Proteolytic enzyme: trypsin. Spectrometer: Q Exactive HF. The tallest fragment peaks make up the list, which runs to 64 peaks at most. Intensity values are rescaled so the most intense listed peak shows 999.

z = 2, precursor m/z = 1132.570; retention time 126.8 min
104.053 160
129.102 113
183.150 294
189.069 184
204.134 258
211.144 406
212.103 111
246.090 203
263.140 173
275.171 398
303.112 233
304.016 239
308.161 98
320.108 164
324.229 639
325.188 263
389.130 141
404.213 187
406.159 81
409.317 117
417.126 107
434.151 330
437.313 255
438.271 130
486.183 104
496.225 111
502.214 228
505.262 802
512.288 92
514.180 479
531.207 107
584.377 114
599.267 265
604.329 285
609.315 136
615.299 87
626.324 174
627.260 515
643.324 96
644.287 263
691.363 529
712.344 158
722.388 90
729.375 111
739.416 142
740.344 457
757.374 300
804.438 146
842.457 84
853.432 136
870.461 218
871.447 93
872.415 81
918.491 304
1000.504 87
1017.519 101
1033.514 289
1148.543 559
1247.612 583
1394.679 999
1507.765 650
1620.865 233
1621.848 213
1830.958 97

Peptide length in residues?
Length: 21 residues.

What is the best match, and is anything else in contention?
MGMNPLLLFVDDNLSVTEAGK 0.99

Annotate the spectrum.
y2 (204.13); y3 (275.17); y4 (404.21); y5 (505.26); y6 (604.33); y7 (691.36); y8 (804.44); y9 (918.49); y10 (1033.51); y11 (1148.54); y12 (1247.61); y13 (1394.68); y14 (1507.77); b2 (189.07); b3 (320.11); b4 (434.15); b5 (531.21); b6 (644.29); b7 (757.37); b8 (870.46); b9 (1017.52); y1-H2O (129.10); y12-H2O²⁺ (615.30); b4-NH3 (417.13); b5-NH3 (514.18); b6-NH3 (627.26); b7-NH3 (740.34); b8-NH3 (853.43); b9-NH3 (1000.50); a4 (406.16); a7 (729.38); a8 (842.46); int. PL-CO (183.15); int. PL (211.14); int. NP (212.10); int. MN (246.09); int. GMN (303.11); int. PLL (324.23); int. NPL (325.19); int. PLLL (437.31); int. NPLL (438.27); int. PLLLF (584.38); immonium M (104.05)